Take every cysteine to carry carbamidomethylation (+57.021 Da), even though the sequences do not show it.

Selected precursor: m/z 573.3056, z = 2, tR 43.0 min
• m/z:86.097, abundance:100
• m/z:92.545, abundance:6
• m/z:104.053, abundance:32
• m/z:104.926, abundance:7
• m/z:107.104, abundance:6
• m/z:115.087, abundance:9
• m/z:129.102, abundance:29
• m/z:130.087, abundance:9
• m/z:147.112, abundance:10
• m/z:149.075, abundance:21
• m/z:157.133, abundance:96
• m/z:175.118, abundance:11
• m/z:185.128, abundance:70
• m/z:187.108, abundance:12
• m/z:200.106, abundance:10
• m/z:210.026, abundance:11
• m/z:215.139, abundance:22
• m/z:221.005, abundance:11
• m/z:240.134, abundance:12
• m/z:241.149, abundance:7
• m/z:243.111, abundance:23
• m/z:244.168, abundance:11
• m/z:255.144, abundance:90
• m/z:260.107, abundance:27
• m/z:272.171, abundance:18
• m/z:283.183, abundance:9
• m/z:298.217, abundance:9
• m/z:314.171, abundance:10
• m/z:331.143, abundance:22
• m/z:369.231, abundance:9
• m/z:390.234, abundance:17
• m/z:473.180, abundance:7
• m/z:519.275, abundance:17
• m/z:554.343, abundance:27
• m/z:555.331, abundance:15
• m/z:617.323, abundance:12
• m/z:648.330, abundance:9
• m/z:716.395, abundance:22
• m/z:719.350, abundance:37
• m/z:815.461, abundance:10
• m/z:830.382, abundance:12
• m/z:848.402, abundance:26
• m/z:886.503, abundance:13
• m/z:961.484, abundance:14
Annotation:
immonium L/I: 86.097
y1-18: 129.102
y1-17: 130.087
y1: 147.112
a2: 157.133
b2: 185.128
b3: 298.217
internal LEA: 314.171
y3: 390.234
y4: 519.275
y5: 648.330
y6: 719.350
y7-18: 830.382
y7: 848.402
y8: 961.484
Rank 1: ALLEAEEKDK
Reliability: low, 50%
Other possibilities: AILEAEEKDK (low, 50%)
Observed mass: 1144.597 Da

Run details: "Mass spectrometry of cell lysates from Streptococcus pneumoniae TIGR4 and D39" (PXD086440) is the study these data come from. The study's record names Streptococcus pneumoniae TIGR4 and Streptococcus pneumoniae D39. Digestion of the proteins employed trypsin. MS used: Q Exactive HF.